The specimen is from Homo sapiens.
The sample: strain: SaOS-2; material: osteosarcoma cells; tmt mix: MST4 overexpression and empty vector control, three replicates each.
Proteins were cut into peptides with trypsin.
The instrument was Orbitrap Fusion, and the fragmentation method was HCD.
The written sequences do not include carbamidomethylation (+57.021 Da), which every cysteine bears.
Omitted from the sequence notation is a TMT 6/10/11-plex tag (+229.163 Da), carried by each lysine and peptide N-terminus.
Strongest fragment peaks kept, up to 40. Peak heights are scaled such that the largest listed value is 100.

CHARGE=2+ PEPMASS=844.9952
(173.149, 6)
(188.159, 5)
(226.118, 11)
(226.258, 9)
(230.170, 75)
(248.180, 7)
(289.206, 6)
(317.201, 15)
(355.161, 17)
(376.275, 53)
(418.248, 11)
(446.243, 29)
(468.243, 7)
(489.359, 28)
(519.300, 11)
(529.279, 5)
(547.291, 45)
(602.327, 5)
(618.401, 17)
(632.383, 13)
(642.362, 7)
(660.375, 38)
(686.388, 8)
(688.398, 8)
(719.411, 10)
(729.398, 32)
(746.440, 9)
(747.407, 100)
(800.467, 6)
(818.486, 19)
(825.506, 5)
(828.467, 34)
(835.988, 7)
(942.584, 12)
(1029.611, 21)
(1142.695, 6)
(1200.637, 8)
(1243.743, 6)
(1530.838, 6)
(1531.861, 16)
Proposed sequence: SETISVPQEIK
Confidence: confident
Monoisotopic mass: 1687.9762 Da
Error: -0.2 ppm
Taxon: Homo sapiens
Precursor neutral mass: 1687.976 Da
Labelled peaks: y1 376.275, y2 489.359, y3 618.401, y6 942.584, y7 1029.611, y8 1142.695, y9 1243.743, b1 317.201, b2 446.243, b3 547.291, b4 660.375, b5 747.407, b9 1200.637, y5-H2O 825.506, b3-H2O 529.279, b4-H2O 642.362, b5-H2O 729.398, b6-H2O 828.467, a1 289.206, a2 418.248, a3 519.300, a4 632.383, a5 719.411, precursor-H2O^2 835.988, internal PQ 226.118, internal PQE 355.161, internal PQEI 468.243, intact tag 230.170